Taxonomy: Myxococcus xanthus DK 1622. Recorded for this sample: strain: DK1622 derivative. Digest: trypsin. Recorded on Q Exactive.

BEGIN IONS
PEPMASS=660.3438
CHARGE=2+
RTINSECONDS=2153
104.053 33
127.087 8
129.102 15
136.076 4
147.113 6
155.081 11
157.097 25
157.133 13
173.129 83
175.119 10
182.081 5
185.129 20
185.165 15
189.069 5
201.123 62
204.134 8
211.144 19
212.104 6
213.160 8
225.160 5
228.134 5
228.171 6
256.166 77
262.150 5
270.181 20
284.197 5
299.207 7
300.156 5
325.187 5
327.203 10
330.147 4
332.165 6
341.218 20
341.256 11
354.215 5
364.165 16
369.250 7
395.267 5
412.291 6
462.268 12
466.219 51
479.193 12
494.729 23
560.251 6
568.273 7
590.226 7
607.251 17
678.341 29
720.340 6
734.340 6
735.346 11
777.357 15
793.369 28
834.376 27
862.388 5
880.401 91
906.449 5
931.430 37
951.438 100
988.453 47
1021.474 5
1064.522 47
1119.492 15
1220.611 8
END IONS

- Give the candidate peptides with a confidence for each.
  VGVLASDSESISR
Match probability: 99%

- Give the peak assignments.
  129.102: a2+ | 157.097: b2+ | 175.119: y1+ | 228.171: a3+ | 256.166: b3+ | 262.150: y2+ | 270.181: internal GVL | 284.197: internal VLA | 341.218: internal GVLA | 341.256: a4+ | 369.250: b4+ | 462.268: y4+ | 678.341: y6+ | 793.369: y7+ | 862.388: y8-H2O+ | 880.401: y8+ | 951.438: y9+ | 1064.522: y10+ | 1220.611: y12+
Probable co-eluting peptide: SLMGPGGIQDC[+57.0215]GK, charge 2, m/z 660.31; its peaks: 147.113: y1+ | 201.123: b2+ | 204.134: y2+ | 332.165: b3+ | 364.165: y3+ | 479.193: y4+ | 607.251: y5+ | 720.340: y6+ | 777.357: y7+ | 834.376: y8+ | 931.430: y9+ | 988.453: y10+ | 1119.492: y11+